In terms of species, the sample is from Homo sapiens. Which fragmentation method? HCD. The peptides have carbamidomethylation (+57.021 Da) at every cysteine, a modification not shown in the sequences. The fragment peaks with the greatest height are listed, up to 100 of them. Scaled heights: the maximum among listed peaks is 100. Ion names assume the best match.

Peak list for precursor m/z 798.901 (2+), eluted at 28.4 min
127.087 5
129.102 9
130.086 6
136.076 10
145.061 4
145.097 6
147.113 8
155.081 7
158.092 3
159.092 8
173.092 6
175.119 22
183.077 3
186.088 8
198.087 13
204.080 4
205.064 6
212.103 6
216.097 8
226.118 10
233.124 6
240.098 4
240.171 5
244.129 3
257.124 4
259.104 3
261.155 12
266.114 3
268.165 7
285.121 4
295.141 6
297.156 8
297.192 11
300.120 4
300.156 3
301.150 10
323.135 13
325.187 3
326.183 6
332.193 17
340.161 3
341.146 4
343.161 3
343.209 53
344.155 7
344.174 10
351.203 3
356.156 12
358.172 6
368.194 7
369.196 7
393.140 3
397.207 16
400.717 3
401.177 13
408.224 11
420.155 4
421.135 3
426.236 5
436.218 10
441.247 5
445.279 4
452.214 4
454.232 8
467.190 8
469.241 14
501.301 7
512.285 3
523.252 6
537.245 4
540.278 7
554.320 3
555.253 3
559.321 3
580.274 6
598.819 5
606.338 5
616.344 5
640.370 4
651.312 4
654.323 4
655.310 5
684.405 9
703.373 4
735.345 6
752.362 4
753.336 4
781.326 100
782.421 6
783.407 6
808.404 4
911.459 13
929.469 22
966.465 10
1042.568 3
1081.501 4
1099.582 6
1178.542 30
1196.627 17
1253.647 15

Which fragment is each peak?
y1	147.11
y2	261.16
y3	332.19
y4	445.28
y5	559.32
y6	616.34
y7	703.37
y8++	400.72
y9	929.47
y11	1099.58
y12	1196.63
y12++	598.82
y13	1253.65
b1	145.06
b2	216.10
b3	344.16
b4	401.18
b6	555.25
y1-H2O	129.10
y1-NH3	130.09
y2-NH3	244.13
y8-H2O	782.42
y8-NH3	783.41
y9-H2O	911.46
b2-H2O	198.09
b6-H2O	537.25
b7-NH3	651.31
int GPG	212.10
int AQG	257.12
int SGN	259.10
int PGL	268.17
int GLE	300.16
int GPGL	325.19
int QGPG	340.16
int PSGN	356.16
int PGLE	397.21
int PSGNI	469.24
int PSGNIA	540.28

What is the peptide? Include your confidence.
(carb)-TAQGPGLEPSGNIANK (99%)

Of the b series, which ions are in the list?
b1, b2, b3, b4 and b6.

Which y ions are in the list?
y1, y2, y3, y4, y5, y6, y7, y8, y9, y11, y12 and y13.